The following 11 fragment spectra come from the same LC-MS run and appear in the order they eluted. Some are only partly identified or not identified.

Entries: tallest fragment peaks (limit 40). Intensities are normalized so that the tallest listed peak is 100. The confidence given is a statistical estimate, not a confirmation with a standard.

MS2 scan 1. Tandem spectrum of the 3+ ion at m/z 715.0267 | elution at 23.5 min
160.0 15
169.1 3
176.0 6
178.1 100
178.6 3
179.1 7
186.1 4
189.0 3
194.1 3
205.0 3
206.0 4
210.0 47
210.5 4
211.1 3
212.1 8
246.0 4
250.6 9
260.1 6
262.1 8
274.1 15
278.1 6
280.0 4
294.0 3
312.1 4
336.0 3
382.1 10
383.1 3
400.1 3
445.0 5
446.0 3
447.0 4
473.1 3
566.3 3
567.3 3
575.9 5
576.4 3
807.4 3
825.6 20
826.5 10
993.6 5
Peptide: [Carbamidomethyl]-KQQQQSHNNPAPGPEGQLK (prob. 35%)
Fragment ions:
160.0 15 ?
169.1 3 ?
176.0 6 ?
178.1 100 ?
178.6 3 ?
179.1 7 ?
186.1 4 b1
189.0 3 ?
194.1 3 ?
205.0 3 ?
206.0 4 ?
210.0 47 ?
210.5 4 ?
211.1 3 ?
212.1 8 ?
246.0 4 ?
250.6 9 ?
260.1 6 y2
262.1 8 ?
274.1 15 ?
278.1 6 ?
280.0 4 ?
294.0 3 ?
312.1 4 ?
336.0 3 ?
382.1 10 ?
383.1 3 ?
400.1 3 ?
445.0 5 ?
446.0 3 ?
447.0 4 ?
473.1 3 ?
566.3 3 ?
567.3 3 ?
575.9 5 b9^2+
576.4 3 ?
807.4 3 y8-H2O
825.6 20 y8
826.5 10 y8 iso1
993.6 5 y10

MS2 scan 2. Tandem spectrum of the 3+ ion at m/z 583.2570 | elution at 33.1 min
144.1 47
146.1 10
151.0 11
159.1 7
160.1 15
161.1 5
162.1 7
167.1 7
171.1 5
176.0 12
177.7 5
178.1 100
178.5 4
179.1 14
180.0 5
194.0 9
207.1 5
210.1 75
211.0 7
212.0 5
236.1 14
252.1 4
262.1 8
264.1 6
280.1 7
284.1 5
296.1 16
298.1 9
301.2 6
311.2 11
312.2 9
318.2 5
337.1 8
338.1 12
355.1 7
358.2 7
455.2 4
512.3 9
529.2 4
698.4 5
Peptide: YHGNAGDSFTWH[Carbamidomethyl]NGK (prob. 30%)
Fragment ions:
144.1 47 ?
146.1 10 ?
151.0 11 b2^2+
159.1 7 imm(W)
160.1 15 ?
161.1 5 ?
162.1 7 ?
167.1 7 ?
171.1 5 ?
176.0 12 ?
177.7 5 ?
178.1 100 ?
178.5 4 ?
179.1 14 ?
180.0 5 ?
194.0 9 ?
207.1 5 ?
210.1 75 ?
211.0 7 ?
212.0 5 ?
236.1 14 ?
252.1 4 ?
262.1 8 ?
264.1 6 ?
280.1 7 ?
284.1 5 ?
296.1 16 ?
298.1 9 ?
301.2 6 ?
311.2 11 ?
312.2 9 ?
318.2 5 y3
337.1 8 ?
338.1 12 ?
355.1 7 ?
358.2 7 ?
455.2 4 b4-NH3
512.3 9 y4
529.2 4 ?
698.4 5 y5

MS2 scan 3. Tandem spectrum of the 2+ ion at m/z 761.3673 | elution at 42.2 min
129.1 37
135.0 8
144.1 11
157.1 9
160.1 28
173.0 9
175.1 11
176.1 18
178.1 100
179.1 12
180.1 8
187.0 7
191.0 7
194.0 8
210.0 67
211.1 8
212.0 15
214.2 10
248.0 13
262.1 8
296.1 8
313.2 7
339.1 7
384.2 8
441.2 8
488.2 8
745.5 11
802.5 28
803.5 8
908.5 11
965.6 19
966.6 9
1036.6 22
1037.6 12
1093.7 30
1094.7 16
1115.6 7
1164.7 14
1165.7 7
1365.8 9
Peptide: VGSNAGAYGAE[Carbamidomethyl]ALER (prob. 65%); or VGSNAGAYGAEALE[Carbamidomethyl]R (prob. 5%)
The doubt is over which residue is modified.
Fragment ions (first sequence):
129.1 37 a2
135.0 8 ?
144.1 11 ?
157.1 9 b2
160.1 28 ?
173.0 9 ?
175.1 11 y1
176.1 18 ?
178.1 100 ?
179.1 12 ?
180.1 8 ?
187.0 7 ?
191.0 7 ?
194.0 8 ?
210.0 67 ?
211.1 8 ?
212.0 15 ?
214.2 10 ?
248.0 13 ?
262.1 8 ?
296.1 8 ?
313.2 7 ?
339.1 7 ?
384.2 8 ?
441.2 8 ?
488.2 8 y4
745.5 11 y6
802.5 28 y7
803.5 8 y7 iso1
908.5 11 ?
965.6 19 y8
966.6 9 y8 iso1
1036.6 22 y9
1037.6 12 y9 iso1
1093.7 30 y10
1094.7 16 y10 iso1
1115.6 7 ?
1164.7 14 y11
1165.7 7 y11 iso1
1365.8 9 y13

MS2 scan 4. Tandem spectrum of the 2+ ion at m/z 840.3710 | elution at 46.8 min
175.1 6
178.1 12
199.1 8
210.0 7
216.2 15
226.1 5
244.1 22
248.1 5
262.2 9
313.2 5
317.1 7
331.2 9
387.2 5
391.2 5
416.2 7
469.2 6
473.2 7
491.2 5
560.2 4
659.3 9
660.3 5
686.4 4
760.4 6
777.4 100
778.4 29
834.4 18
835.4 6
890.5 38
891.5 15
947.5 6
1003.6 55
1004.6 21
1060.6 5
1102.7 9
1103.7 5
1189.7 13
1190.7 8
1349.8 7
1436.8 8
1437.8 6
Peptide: [Carbamidomethyl]-GESC[Carbamidomethyl]SVLLPC[Carbamidomethyl]EESR (prob. 55%); or GE[Carbamidomethyl]SC[Carbamidomethyl]SVLLPC[Carbamidomethyl]EESR (prob. 20%)
The doubt is over which residue is modified.
Fragment ions (first sequence):
175.1 6 y1
178.1 12 ?
199.1 8 ?
210.0 7 ?
216.2 15 a2
226.1 5 b2-H2O
244.1 22 b2
248.1 5 ?
262.2 9 y2
313.2 5 b3-H2O
317.1 7 ?
331.2 9 b3
387.2 5 ?
391.2 5 y3
416.2 7 ?
469.2 6 ?
473.2 7 b4-H2O
491.2 5 b4
560.2 4 b5-H2O
659.3 9 b6-H2O
660.3 5 ?
686.4 4 ?
760.4 6 y6-NH3
777.4 100 y6
778.4 29 y6 iso1
834.4 18 ?
835.4 6 ?
890.5 38 y7
891.5 15 y7 iso1
947.5 6 ?
1003.6 55 y8
1004.6 21 y8 iso1
1060.6 5 ?
1102.7 9 y9
1103.7 5 y9 iso1
1189.7 13 y10
1190.7 8 y10 iso1
1349.8 7 y11
1436.8 8 y12
1437.8 6 y12 iso1

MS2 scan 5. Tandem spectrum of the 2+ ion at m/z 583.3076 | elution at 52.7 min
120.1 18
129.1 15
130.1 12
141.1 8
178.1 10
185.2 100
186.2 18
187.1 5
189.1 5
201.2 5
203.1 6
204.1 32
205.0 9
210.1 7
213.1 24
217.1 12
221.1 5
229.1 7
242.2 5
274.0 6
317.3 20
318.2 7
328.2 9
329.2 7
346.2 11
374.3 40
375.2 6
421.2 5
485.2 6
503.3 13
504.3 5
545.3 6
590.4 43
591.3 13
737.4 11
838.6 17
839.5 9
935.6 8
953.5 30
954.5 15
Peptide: no peptide assigned

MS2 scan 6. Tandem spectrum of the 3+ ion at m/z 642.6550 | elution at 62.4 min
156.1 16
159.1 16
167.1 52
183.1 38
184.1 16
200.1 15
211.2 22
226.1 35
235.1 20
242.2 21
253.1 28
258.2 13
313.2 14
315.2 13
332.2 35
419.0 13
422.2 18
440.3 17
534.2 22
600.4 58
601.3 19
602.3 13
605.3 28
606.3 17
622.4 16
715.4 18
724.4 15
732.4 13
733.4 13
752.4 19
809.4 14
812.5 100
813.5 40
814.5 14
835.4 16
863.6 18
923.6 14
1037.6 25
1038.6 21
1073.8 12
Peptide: HH[Carbamidomethyl]GSEFTPLLQAEFQK (prob. 15%); or H[Carbamidomethyl]HGSEFTPLLQAEFQK (prob. 15%); or [Carbamidomethyl]-HHGSEFTPLLQAEFQK (prob. 10%)
The doubt is over which residue is modified.
Fragment ions (first sequence):
156.1 16 ?
159.1 16 ?
167.1 52 ?
183.1 38 ?
184.1 16 ?
200.1 15 ?
211.2 22 ?
226.1 35 ?
235.1 20 ?
242.2 21 ?
253.1 28 ?
258.2 13 y2-NH3
313.2 14 ?
315.2 13 ?
332.2 35 b2
419.0 13 ?
422.2 18 y3
440.3 17 ?
534.2 22 ?
600.4 58 ?
601.3 19 ?
602.3 13 ?
605.3 28 b5
606.3 17 ?
622.4 16 y5
715.4 18 ?
724.4 15 a6
732.4 13 y6-H2O
733.4 13 y6-NH3
752.4 19 b6
809.4 14 ?
812.5 100 ?
813.5 40 ?
814.5 14 ?
835.4 16 b7-H2O
863.6 18 y7
923.6 14 ?
1037.6 25 ?
1038.6 21 ?
1073.8 12 y9

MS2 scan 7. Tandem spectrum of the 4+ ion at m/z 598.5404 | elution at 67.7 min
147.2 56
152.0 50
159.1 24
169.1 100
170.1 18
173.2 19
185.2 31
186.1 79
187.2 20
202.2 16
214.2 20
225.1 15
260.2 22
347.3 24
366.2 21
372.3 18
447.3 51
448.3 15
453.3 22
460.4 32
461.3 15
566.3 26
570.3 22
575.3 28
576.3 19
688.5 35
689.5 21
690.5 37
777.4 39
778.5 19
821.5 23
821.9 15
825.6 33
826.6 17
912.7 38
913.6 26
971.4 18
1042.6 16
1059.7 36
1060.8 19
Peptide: GQPATM[Carbamidomethyl]GC[Carbamidomethyl]SISNAFSHIDISLK (prob. 55%); or [Carbamidomethyl]-GQPATMGC[Carbamidomethyl]SISNAFSHIDISLK (prob. 5%)
The doubt is over which residue is modified.
Fragment ions (first sequence):
147.2 56 y1
152.0 50 ?
159.1 24 ?
169.1 100 b2-NH3
170.1 18 ?
173.2 19 ?
185.2 31 ?
186.1 79 b2
187.2 20 ?
202.2 16 ?
214.2 20 ?
225.1 15 ?
260.2 22 y2
347.3 24 y3
366.2 21 ?
372.3 18 ?
447.3 51 ?
448.3 15 ?
453.3 22 ?
460.4 32 y4
461.3 15 ?
566.3 26 ?
570.3 22 ?
575.3 28 y5
576.3 19 ?
688.5 35 y6
689.5 21 y6 iso1
690.5 37 ?
777.4 39 ?
778.5 19 ?
821.5 23 ?
821.9 15 ?
825.6 33 y7
826.6 17 y7 iso1
912.7 38 y8
913.6 26 y8 iso1
971.4 18 ?
1042.6 16 y9-NH3
1059.7 36 y9
1060.8 19 y9 iso1

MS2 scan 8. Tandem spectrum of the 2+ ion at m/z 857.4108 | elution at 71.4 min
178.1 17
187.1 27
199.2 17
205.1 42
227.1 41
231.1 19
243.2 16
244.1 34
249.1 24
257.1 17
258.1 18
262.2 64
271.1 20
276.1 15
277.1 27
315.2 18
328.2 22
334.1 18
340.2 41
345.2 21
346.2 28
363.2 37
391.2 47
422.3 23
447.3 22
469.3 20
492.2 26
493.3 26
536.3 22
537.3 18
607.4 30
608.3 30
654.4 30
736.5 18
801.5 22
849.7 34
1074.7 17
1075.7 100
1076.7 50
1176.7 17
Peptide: FGGEFTPELQAN[Deamidated]FQK (prob. 60%); or FGGEFTPELQ[Deamidated]ANFQK (prob. 30%); or FGGEFTPELQANFQ[Deamidated]K (prob. 5%)
The doubt is over which residue is modified.
Fragment ions (first sequence):
178.1 17 ?
187.1 27 b2-H2O
199.2 17 ?
205.1 42 b2
227.1 41 ?
231.1 19 ?
243.2 16 ?
244.1 34 b3-H2O
249.1 24 ?
257.1 17 y2-H2O
258.1 18 y2-NH3
262.2 64 b3
271.1 20 ?
276.1 15 ?
277.1 27 ?
315.2 18 ?
328.2 22 ?
334.1 18 ?
340.2 41 ?
345.2 21 ?
346.2 28 ?
363.2 37 a4
391.2 47 b4
422.3 23 y3
447.3 22 ?
469.3 20 ?
492.2 26 ?
493.3 26 ?
536.3 22 ?
537.3 18 y4
607.4 30 ?
608.3 30 y5
654.4 30 ?
736.5 18 y6
801.5 22 ?
849.7 34 y7
1074.7 17 ?
1075.7 100 y9
1076.7 50 y9 iso1
1176.7 17 y10

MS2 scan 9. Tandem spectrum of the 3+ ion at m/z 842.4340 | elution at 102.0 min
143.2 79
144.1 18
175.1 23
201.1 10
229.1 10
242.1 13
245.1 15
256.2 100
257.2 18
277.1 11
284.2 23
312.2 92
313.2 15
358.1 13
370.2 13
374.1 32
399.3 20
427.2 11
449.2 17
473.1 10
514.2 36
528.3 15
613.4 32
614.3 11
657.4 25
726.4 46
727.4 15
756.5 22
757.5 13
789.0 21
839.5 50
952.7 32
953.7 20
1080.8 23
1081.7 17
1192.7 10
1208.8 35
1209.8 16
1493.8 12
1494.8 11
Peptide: [Carbamidomethyl]-ILDEEVFEGDIQQLLLVSDHR (prob. 75%)
Fragment ions:
143.2 79 a1
144.1 18 ?
175.1 23 y1
201.1 10 ?
229.1 10 ?
242.1 13 ?
245.1 15 ?
256.2 100 a2
257.2 18 ?
277.1 11 ?
284.2 23 b2
312.2 92 y2
313.2 15 ?
358.1 13 ?
370.2 13 ?
374.1 32 ?
399.3 20 b3
427.2 11 y3
449.2 17 ?
473.1 10 ?
514.2 36 y4
528.3 15 b4
613.4 32 y5
614.3 11 y5 iso1
657.4 25 b5
726.4 46 y6
727.4 15 y6 iso1
756.5 22 b6
757.5 13 b6 iso1
789.0 21 ?
839.5 50 y7
952.7 32 y8
953.7 20 y8 iso1
1080.8 23 y9
1081.7 17 y9 iso1
1192.7 10 ?
1208.8 35 y10
1209.8 16 y10 iso1
1493.8 12 y13
1494.8 11 y13 iso1

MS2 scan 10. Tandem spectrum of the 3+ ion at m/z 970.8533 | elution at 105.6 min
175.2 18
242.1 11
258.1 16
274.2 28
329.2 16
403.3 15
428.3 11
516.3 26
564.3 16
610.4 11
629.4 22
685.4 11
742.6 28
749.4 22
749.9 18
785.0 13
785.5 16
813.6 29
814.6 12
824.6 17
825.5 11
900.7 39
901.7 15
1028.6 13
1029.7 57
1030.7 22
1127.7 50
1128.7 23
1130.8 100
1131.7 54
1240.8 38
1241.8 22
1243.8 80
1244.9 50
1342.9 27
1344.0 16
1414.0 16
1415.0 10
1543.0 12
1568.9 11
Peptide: VN[Deamidated]GRPLADSSELQEAVLTESALLLEVR (prob. 95%)
Fragment ions:
175.2 18 y1
242.1 11 ?
258.1 16 ?
274.2 28 y2
329.2 16 ?
403.3 15 y3
428.3 11 b4
516.3 26 y4
564.3 16 b11^2+
610.4 11 a6
629.4 22 y5
685.4 11 ?
742.6 28 y6
749.4 22 b14^2+
749.9 18 ?
785.0 13 b15^2+
785.5 16 ?
813.6 29 y7
814.6 12 y7 iso1
824.6 17 b8
825.5 11 b8 iso1
900.7 39 y8
901.7 15 y8 iso1
1028.6 13 ?
1029.7 57 y9
1030.7 22 y9 iso1
1127.7 50 b11
1128.7 23 b11 iso1
1130.8 100 y10
1131.7 54 y10 iso1
1240.8 38 b12
1241.8 22 b12 iso1
1243.8 80 y11
1244.9 50 y11 iso1
1342.9 27 y12
1344.0 16 y12 iso1
1414.0 16 y13
1415.0 10 y13 iso1
1543.0 12 y14
1568.9 11 b15

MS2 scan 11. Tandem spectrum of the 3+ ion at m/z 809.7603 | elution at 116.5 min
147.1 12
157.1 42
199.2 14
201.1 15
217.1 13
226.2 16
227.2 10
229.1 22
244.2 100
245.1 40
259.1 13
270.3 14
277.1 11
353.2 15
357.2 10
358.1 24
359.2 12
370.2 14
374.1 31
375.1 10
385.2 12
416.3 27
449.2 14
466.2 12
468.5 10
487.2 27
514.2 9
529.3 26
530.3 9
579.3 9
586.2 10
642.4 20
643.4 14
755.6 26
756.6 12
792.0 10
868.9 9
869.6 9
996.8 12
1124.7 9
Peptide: [Carbamyl]-ILDEEVFEGDIQQLLIIGDPK (prob. 90%)
Fragment ions:
147.1 12 y1
157.1 42 b1
199.2 14 ?
201.1 15 ?
217.1 13 ?
226.2 16 y2-H2O
227.2 10 ?
229.1 22 ?
244.2 100 y2
245.1 40 ?
259.1 13 ?
270.3 14 b2
277.1 11 ?
353.2 15 ?
357.2 10 a3
358.1 24 ?
359.2 12 y3
370.2 14 ?
374.1 31 ?
375.1 10 ?
385.2 12 b3
416.3 27 y4
449.2 14 ?
466.2 12 ?
468.5 10 ?
487.2 27 ?
514.2 9 b4
529.3 26 y5
530.3 9 y5 iso1
579.3 9 ?
586.2 10 ?
642.4 20 y6
643.4 14 ?
755.6 26 y7
756.6 12 y7 iso1
792.0 10 ?
868.9 9 ?
869.6 9 ?
996.8 12 y9
1124.7 9 y10

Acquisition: Proteins were digested with trypsin. Note that fragmentation was by HCD. MS2 resolution: low (0.5 m/z tolerance).